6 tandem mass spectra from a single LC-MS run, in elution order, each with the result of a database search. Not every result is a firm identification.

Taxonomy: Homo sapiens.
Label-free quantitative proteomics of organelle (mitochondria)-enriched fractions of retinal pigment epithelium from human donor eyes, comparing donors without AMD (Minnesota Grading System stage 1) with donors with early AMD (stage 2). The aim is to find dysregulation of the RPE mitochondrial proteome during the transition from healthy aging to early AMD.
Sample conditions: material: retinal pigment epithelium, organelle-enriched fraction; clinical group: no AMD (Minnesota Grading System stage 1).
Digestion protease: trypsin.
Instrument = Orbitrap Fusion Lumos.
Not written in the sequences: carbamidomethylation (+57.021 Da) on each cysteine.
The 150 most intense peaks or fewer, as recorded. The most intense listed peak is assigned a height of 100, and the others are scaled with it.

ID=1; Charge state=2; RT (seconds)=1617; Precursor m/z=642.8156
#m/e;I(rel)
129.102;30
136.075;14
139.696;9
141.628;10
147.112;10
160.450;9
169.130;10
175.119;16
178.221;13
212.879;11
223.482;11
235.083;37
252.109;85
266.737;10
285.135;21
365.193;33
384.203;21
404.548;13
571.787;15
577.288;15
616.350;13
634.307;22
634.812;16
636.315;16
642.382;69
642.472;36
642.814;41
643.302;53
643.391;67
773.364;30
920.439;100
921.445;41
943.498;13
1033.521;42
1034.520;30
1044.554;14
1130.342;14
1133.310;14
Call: NHIFHTSCLR (99%)
Precursor mass error: -2.1 ppm; Backbone bonds with an ion: 5 of 9; Precursor neutral mass: 1283.617 Da
Interpreted peaks: y1 = 175.119, b2-NH3 = 235.083, b2 = 252.109, internal-FH = 285.135, b3 = 365.193, parent-NH3²⁺ = 634.307, parent-NH3²⁺ 13C = 634.812, y5 = 636.315, parent²⁺ = 642.814, y6 = 773.364, y7 = 920.439, y7 13C = 921.445, y8 = 1033.521, y8 13C = 1034.520

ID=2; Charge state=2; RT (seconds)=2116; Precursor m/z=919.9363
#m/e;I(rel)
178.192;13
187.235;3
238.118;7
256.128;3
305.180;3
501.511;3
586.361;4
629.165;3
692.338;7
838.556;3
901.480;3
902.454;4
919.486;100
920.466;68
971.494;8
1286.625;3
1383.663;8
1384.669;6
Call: AEPSAPGGGGSPGACPALGTK (90%)
Precursor mass error: -2.6 ppm; Backbone bonds with an ion: 5 of 20; Precursor neutral mass: 1837.858 Da
Interpreted peaks: internal-PSA-H2O = 238.118, internal-PSA = 256.128, y3 = 305.180, y6 = 586.361, y16²⁺ = 692.338, y10 = 971.494, y15 = 1286.625, y16 = 1383.663, y16 13C = 1384.669

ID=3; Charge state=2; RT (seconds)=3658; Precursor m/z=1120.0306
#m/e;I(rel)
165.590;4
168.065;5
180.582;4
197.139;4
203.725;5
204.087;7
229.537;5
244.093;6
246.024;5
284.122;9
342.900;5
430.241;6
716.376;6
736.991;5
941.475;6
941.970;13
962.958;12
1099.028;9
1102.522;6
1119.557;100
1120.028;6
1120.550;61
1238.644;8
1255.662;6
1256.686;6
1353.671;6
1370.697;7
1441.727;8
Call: AGDAPGEAEADGAGLQLR[+0.9840]EASPR (40%); alternatively something unlisted (60%)
Precursor neutral mass: 2238.047 Da
Interpreted peaks: b3 = 244.093, internal-DAP = 284.122, y4 = 430.241, y6 = 716.376, y19²⁺ = 962.958, parent²⁺ = 1120.028, y12-NH3 = 1238.644, y12 = 1255.662, y13-NH3 = 1353.671, y13 = 1370.697, y14 = 1441.727

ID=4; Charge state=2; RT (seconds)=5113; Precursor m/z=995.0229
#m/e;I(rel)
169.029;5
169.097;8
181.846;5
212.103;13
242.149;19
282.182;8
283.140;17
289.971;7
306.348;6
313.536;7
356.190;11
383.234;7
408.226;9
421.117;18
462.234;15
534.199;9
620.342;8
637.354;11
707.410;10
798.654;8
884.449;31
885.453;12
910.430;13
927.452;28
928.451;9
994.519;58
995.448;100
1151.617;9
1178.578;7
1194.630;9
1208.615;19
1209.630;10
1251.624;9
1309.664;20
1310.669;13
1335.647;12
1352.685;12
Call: no reliable match
Precursor neutral mass: 1988.031 Da

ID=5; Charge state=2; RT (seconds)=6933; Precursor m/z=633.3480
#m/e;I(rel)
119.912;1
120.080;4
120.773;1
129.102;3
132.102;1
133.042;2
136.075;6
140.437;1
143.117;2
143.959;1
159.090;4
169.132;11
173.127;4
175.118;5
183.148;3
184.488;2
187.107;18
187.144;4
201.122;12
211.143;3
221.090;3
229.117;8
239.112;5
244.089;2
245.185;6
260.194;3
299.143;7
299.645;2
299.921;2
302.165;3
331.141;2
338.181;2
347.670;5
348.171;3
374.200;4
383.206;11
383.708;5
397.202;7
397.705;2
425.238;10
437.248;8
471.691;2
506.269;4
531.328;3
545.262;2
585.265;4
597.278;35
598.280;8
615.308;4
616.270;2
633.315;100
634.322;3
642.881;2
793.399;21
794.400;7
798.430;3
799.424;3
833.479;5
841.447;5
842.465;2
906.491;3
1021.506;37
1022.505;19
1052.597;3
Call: HTVVCPVIDII (99%)
Precursor mass error: -2.8 ppm; Backbone bonds with an ion: 9 of 10; Precursor neutral mass: 1264.681 Da
Interpreted peaks: y1 = 132.102, imm(C(cam)) = 133.042, internal-TV-CO = 173.127, internal-TV = 201.122, internal-ID = 229.117, b2 = 239.112, y2 = 245.185, b5²⁺ = 299.143, b5²⁺ 13C = 299.645, b3 = 338.181, b6²⁺ = 347.670, b6²⁺ 13C = 348.171, b7²⁺ = 397.202, b7²⁺ 13C = 397.705, internal-PVID = 425.238, b4 = 437.248, b5 = 597.278, b5 13C = 598.280, b7 = 793.399, b7 13C = 794.400, b8 = 906.491, b9 = 1021.506, b9 13C = 1022.505

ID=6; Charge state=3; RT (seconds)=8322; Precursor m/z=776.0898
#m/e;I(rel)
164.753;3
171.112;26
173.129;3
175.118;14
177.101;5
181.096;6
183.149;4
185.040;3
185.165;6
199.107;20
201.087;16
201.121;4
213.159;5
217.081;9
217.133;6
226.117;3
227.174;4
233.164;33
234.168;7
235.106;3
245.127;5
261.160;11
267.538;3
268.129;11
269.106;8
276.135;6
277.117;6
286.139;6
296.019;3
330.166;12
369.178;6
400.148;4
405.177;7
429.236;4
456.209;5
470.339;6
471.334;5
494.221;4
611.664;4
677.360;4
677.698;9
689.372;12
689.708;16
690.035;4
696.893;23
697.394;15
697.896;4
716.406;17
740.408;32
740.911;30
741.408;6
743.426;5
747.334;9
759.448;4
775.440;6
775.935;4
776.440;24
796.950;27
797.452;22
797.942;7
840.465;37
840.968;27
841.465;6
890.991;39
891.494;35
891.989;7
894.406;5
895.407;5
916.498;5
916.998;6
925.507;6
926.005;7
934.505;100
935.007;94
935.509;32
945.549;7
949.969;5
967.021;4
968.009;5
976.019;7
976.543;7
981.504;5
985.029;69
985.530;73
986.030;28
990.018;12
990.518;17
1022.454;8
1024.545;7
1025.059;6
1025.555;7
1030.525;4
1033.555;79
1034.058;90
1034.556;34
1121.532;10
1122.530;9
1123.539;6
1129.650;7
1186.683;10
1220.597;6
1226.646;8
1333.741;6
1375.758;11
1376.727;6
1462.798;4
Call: LFPTSTSLSPFYLRPPSFLR (90%)
Precursor mass error: -2.0 ppm; Backbone bonds with an ion: 9 of 19; Precursor neutral mass: 2325.248 Da
Interpreted peaks: internal-PT-CO = 171.112, internal-SL-CO = 173.129, y1 = 175.118, internal-PT-H2O = 181.096, internal-PT = 199.107, internal-SL = 201.121, internal-FP-CO = 217.133, a2 = 233.164, a2 13C = 234.168, internal-SF = 235.106, internal-FP = 245.127, b2 = 261.160, internal-PTS-H2O = 268.129, internal-PTS = 286.139, y18³⁺ = 689.372, y18³⁺ 13C = 689.708, y11²⁺ = 696.893, y11²⁺ 13C = 697.394, y11²⁺ 13C2 = 697.896, y6 = 716.406, y12²⁺ = 740.408, y12²⁺ 13C = 740.911, y12²⁺ 13C2 = 741.408, y13²⁺ = 796.950, y13²⁺ 13C = 797.452, y14²⁺ = 840.465, y14²⁺ 13C = 840.968, y14²⁺ 13C2 = 841.465, y15²⁺ = 890.991, y15²⁺ 13C = 891.494, y15²⁺ 13C2 = 891.989, y16-H2O²⁺ = 925.507, y16-H2O²⁺ 13C = 926.005, y17-H2O²⁺ = 976.019, y17²⁺ = 985.029, y17²⁺ 13C = 985.530, y17²⁺ 13C2 = 986.030, y18-H2O²⁺ = 1024.545, y18²⁺ = 1033.555, y18²⁺ 13C = 1034.058, y18²⁺ 13C2 = 1034.556, y11-NH3 = 1375.758